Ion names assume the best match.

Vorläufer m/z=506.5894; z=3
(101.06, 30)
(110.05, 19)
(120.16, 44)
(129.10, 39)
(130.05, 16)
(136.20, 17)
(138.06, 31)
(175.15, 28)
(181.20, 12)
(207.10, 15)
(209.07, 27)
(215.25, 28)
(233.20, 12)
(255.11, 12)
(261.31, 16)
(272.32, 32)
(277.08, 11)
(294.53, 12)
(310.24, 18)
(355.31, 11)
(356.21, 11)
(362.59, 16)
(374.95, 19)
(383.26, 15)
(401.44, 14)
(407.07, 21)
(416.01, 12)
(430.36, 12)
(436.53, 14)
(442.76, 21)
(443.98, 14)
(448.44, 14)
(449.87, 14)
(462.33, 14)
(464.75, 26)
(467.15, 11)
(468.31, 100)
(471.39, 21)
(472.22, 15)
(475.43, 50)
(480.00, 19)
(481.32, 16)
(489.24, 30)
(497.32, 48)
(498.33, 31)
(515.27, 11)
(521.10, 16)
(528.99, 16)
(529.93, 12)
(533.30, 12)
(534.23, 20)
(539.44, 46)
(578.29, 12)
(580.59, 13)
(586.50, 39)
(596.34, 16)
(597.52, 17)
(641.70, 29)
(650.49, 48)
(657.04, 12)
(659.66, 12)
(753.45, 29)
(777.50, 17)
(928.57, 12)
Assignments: {"imm F": 120.16, "y1": 175.15, "y2": 272.32, "y7++": 436.53, "y8++": 464.75, "y4": 468.31, "y9++": 528.99, "y10++": 586.50, "y5": 596.34, "y11++": 650.49, "y8": 928.57}
Sequence: AM(ox)QDQGFQKPVPR
Match confidence: 0.99
Could also be: -
Molecular formula: C65H104N20O20S
Monoisotopic mass: 1516.7456 Da
Precursor error: +0.5 ppm
Share of listed intensity explained: 27%
Cleavages seen: 9 of 12
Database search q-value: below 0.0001
Protein match: Uncharacterized protein (TGME49_228770, S8F1K1)
Organism: Toxoplasma gondii
Order not shown by the fragments: A1-M2, F7-Q8, P10-V11

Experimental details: Derived from Toxoplasma gondii. The peptides result from digestion with trypsin. Run on Orbitrap Eclipse. Fragment m/z values are accurate only to about 0.5.